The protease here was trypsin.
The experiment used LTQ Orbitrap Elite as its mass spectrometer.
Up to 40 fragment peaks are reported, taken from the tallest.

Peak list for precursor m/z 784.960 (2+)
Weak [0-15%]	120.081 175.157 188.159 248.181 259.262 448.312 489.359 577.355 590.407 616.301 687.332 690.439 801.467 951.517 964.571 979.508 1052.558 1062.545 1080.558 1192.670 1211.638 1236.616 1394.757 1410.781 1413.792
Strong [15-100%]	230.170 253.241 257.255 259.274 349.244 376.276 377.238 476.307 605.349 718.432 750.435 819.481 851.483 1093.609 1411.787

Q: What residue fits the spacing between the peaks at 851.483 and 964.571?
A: It works out to 113.088, which fits leucine or isoleucine (L/I) (residue mass 113.084).

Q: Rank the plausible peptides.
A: [+229.1629]-FVELTC[+57.0215]TIK[+229.1629] [0.99]

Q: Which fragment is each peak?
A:
230.17,intact tag
605.35,b3
377.24,b1
376.28,y1
851.48,y5
718.43,b4
349.24,a1
819.48,b5
476.31,b2
750.44,y4
1093.61,y7
964.57,y6
1192.67,y8
979.51,b6
590.41,y3
951.52,a6
1080.56,b7
448.31,a2
120.08,immonium F
489.36,y2
577.36,a3
801.47,b5-H2O
1062.55,b7-H2O
690.44,a4
1052.56,a7

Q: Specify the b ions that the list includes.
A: b1, b2, b3, b4, b5, b6 and b7.

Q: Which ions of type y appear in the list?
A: y1, y2, y3, y4, y5, y6, y7 and y8.

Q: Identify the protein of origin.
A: CD80-like immunoglobulin C2-set domain-containing protein (MGAL_10B046992, A0A8B6GVE1), residues 273 to 281.